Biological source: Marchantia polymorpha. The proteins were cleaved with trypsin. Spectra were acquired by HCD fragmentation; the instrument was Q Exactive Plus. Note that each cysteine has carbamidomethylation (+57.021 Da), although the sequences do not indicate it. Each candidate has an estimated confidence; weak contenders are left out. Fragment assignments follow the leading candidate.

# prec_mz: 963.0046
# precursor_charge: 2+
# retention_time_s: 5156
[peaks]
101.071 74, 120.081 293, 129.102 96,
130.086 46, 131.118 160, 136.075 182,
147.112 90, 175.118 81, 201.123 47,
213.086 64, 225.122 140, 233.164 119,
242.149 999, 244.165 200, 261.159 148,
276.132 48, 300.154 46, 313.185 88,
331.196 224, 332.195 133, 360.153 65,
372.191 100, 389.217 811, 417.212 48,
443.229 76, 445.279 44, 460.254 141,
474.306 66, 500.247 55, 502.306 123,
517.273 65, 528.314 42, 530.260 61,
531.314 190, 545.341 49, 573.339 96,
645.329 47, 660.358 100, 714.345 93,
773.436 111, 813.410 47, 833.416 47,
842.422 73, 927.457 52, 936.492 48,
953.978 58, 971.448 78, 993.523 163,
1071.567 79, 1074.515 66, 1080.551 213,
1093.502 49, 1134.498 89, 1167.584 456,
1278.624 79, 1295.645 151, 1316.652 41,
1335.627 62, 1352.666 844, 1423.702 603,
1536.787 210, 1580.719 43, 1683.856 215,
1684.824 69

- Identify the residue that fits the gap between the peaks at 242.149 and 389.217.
  Peak-to-peak difference 147.068; matches phenylalanine (F), residue mass 147.068.

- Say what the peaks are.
  101.071  imm(Q)
120.081  imm(F)
129.102  y1-H2O
130.086  y1-NH3
136.075  imm(Y)
147.112  y1
201.123  internal-SL
225.122  b2-NH3
233.164  internal-FL-CO
242.149  b2
244.165  y2
261.159  internal-FL
276.132  internal-QF
313.185  y3-H2O
331.196  y3
332.195  internal-FLA
360.153  internal-GQSS
372.191  b3-NH3
389.217  b3
460.254  internal-QFLA
474.306  a4
502.306  b4
531.314  y5
545.341  a5
573.339  b5
660.358  y6
773.436  y7
936.492  y8
993.523  y9
1080.551  y10
1167.584  y11
1278.624  y12-NH3
1295.645  y12
1335.627  y13-NH3
1352.666  y13
1423.702  y14
1536.787  y15
1683.856  y16

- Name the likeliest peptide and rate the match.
  - LQFLAGQSSGYLESLSPK (confidence 99%)